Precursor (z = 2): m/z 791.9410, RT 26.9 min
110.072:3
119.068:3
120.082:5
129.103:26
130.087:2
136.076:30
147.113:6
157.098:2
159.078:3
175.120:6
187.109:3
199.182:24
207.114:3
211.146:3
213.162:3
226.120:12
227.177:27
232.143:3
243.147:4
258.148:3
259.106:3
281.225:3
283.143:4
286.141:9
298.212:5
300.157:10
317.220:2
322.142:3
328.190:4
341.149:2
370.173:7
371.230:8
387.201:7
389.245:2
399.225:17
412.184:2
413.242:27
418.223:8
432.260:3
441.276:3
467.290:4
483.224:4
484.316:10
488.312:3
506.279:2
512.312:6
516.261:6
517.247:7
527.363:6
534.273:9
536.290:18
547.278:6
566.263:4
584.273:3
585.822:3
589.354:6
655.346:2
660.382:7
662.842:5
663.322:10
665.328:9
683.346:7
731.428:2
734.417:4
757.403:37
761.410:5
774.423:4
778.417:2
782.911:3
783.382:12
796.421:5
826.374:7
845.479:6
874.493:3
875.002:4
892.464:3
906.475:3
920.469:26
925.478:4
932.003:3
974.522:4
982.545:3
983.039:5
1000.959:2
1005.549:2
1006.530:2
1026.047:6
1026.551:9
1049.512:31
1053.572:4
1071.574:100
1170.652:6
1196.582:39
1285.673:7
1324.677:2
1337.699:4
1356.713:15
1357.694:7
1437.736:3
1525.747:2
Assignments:
m/z 147.113: y(1)+ +K
m/z 389.245: y(3)+ +IE
m/z 488.312: y(4)+ +V
m/z 589.354: y(5)+ +T
m/z 731.428: y(7)+ +AA
m/z 845.479: y(8)+ +N
m/z 974.522: y(9)+ +E
m/z 1071.574: y(10)+ +P
m/z 536.290: y(10)++
m/z 1170.652: y(11)+ +V
m/z 585.822: y(11)++
m/z 1285.673: y(12)+ +D
m/z 1356.713: y(13)+ +A
m/z 227.177: b(2)+ +LL
m/z 298.212: b(3)+ +A
m/z 413.242: b(4)+ +D
m/z 512.312: b(5)+ +V
m/z 129.103: y(1)-H2O+
m/z 130.087: y(1)-NH3+
m/z 258.148: y(2)-H2O+
m/z 371.230: y(3)-H2O+
m/z 1053.572: y(10)-H2O+
m/z 906.475: b(9)-NH3+
m/z 199.182: a(2)+
m/z 484.316: a(5)+
m/z 286.141: int(ADV)
m/z 300.157: int(LAD)
m/z 341.149: int(PEN)
m/z 399.225: int(LADV)
m/z 412.184: int(PENA)
m/z 483.224: int(PENAA)
m/z 584.273: int(PENAAT)
Candidate: LLADVPENAATVIEK (0.99)
Chemical formula: C70H119N17O24 | Monoisotopic mass: 1581.8614 Da | Share of listed intensity explained: 45% | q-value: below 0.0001 | Species: Acididesulfobacillus acetoxydans

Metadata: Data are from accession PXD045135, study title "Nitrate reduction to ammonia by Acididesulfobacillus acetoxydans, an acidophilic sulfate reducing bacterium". Sample from Acididesulfobacillus acetoxydans. Sample details: strain: DSM 29876; material: cells; medium: anoxic basal medium with glycerol and yeast extract; time: mid-exponential phase; treatment: nitrate as electron acceptor (20 mM nitrate). enzyme=trypsin. The instrument in this experiment was Orbitrap Exploris 480; ions were fragmented by HCD.